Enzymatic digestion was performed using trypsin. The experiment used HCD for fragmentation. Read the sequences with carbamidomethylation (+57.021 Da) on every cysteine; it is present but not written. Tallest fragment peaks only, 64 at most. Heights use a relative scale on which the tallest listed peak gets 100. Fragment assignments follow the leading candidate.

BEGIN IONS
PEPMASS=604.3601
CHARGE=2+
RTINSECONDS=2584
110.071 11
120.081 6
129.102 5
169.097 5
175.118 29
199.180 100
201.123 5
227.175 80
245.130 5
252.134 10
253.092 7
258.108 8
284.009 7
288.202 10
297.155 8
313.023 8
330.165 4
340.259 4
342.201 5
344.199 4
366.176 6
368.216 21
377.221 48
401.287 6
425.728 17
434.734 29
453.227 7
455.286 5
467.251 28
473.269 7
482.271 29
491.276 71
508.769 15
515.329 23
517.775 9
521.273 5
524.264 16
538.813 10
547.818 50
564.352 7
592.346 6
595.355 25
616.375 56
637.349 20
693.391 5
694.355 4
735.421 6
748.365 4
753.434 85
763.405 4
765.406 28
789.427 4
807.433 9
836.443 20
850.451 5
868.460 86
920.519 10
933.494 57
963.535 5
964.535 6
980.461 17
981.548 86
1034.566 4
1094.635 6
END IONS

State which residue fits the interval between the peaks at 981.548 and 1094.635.
The step is 113.087; leucine or isoleucine (L/I) has residue mass 113.084 and matches it.

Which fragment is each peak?
175.118 y1+ +R | 288.202 y2+ +L | 401.287 y3+ +I | 515.329 y4+ +N | 616.375 y5+ +T | 753.434 y6+ +H | 377.221 y6++ | 868.460 y7+ +N[Deamidated] | 434.734 y7++ | 981.548 y8+ +L | 491.276 y8++ | 1094.635 y9+ +L | 547.818 y9++ | 227.175 b2+ +LL | 340.259 b3+ +L | 455.286 b4+ +N[Deamidated] | 592.346 b5+ +H | 693.391 b6+ +T | 807.433 b7+ +N | 920.519 b8+ +I | 735.421 y6-H2O+ | 368.216 y6-H2O++ | 850.451 y7-H2O+ | 425.728 y7-H2O++ | 963.535 y8-H2O+ | 482.271 y8-H2O++ | 538.813 y9-H2O++ | 789.427 b7-H2O+ | 199.180 a2+ | 564.352 a5+ | 595.355 precursor-H2O++ | 253.092 int. N[Deamidated]H | 342.201 int. LLN[Deamidated] | 366.176 int. LN[Deamidated]H | 110.071 immonium H

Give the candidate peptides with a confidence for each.
LLLN[Deamidated]HTNILR
P(correct): 99%

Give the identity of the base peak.
m/z 199.180 corresponds to a2+, i.e. the first 2 residues (LL), charge 1+, minus CO.

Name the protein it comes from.
NADP-dependent oxidoreductase domain-containing protein 1 (NOXRED1, Q6NXP6), residues 180 to 189.

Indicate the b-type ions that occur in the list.
b2, b3, b4, b5, b6, b7 and b8.

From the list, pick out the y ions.
y1, y2, y3, y4, y5, y6, y7, y8 and y9.